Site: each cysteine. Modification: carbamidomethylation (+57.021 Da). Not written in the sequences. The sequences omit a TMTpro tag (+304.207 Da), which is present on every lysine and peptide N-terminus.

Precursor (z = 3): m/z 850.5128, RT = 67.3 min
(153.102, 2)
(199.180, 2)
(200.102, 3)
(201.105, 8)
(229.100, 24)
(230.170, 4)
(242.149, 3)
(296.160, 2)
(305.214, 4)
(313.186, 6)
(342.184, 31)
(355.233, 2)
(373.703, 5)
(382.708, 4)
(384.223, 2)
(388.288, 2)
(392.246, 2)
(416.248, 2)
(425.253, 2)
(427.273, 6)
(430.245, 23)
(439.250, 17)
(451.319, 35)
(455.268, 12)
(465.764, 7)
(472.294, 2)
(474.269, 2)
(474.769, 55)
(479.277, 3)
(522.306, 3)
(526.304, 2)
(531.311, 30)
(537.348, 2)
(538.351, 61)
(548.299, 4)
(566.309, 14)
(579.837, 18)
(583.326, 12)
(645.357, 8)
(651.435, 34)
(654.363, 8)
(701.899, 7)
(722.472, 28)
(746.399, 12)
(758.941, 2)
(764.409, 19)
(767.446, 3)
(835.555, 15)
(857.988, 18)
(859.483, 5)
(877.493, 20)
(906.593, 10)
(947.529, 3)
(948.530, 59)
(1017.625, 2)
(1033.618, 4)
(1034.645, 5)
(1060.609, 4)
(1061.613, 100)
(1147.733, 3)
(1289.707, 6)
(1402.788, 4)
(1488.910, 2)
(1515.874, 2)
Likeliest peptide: SSSPTIALPMLLQALALSK
How sure: very high, 99%
Modified residues: only the fixed ones | Molecular formula: C103[13C]14H203N23[15N]4O32S | Calculated mass: 2548.5159 Da | Precursor error: +0.3 ppm | Explained intensity: 71% | Protein: Anaphase-promoting complex subunit 5 (ANAPC5, Q9UJX4) | Residues: 594-612 | Protein's organism: Homo sapiens | Measured neutral mass: 2548.517 Da
Annotated peaks: int(QA) at 200.102, int(PM-28) at 201.105, int(PM) at 229.100, int(LQ) at 242.149, whole tag at 305.214, int(LQA) at 313.186, int(LPM) at 342.184, int(LLQ) at 355.233, int(QALA) at 384.223, b1 at 392.246, y1 at 451.319, int(LPML) at 455.268, b2 at 479.277, y2 at 538.351, b3-18 at 548.299, b3 at 566.309, int(PMLLQ) at 583.326, b4-18 at 645.357, y3 at 651.435, int(PMLLQA) at 654.363, y4 at 722.472, b5-18 at 746.399, b5 at 764.409, y5 at 835.555, b6-18 at 859.483, b6 at 877.493, y6 at 906.593, b7 at 948.530, y7-17 at 1017.625, a8 at 1033.618, y7 at 1034.645, b8 at 1061.613, y8 at 1147.733, b10 at 1289.707, b11 at 1402.788, y11 at 1488.910, b12 at 1515.874

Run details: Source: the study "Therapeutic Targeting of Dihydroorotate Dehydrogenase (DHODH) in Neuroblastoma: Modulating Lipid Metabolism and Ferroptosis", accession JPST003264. The biological material was derived from Homo sapiens. The digesting enzyme was trypsin. Fragmentation by HCD; spectra measured on Orbitrap Fusion Lumos.